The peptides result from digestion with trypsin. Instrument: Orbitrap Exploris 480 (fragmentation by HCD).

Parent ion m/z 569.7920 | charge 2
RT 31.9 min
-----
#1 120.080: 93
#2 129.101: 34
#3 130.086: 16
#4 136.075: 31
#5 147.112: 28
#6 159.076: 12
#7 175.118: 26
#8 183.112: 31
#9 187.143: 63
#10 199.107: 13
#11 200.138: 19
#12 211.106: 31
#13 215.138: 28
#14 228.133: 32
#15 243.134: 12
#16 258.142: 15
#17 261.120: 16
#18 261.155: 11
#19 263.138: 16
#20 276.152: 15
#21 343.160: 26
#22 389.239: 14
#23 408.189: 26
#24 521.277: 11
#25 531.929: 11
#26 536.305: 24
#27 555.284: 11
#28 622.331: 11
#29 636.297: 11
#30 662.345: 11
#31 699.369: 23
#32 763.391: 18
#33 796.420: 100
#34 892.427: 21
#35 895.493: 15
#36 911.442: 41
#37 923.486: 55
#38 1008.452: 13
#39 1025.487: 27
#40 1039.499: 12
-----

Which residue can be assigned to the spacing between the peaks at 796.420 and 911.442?
gap=115.022; residue=aspartate (D); residue mass=115.027

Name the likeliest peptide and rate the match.
LNDPYFIEK
Match probability: 99%

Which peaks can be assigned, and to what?
796.420	y6
120.080	immonium F
911.442	y7
129.101	y1-H2O
228.133	b2
136.075	immonium Y
211.106	b2-NH3
215.138	int. IE-CO
147.112	y1
1025.487	y8
343.160	b3
408.189	int. PYF
536.305	y4
699.369	y5
200.138	a2
130.086	y1-NH3
261.120	int. PY
258.142	y2-H2O
276.152	y2
389.239	y3
243.134	int. IE
521.277	int. PYFI

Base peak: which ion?
m/z 796.420 is y6: the last 6 residues (PYFIEK), charge 1+.

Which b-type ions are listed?
b2 and b3.

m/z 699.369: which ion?
At m/z 699.369: y5, corresponding to the last 5 residues (YFIEK), charge 1+.

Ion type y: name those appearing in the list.
y1, y2, y3, y4, y5, y6, y7 and y8.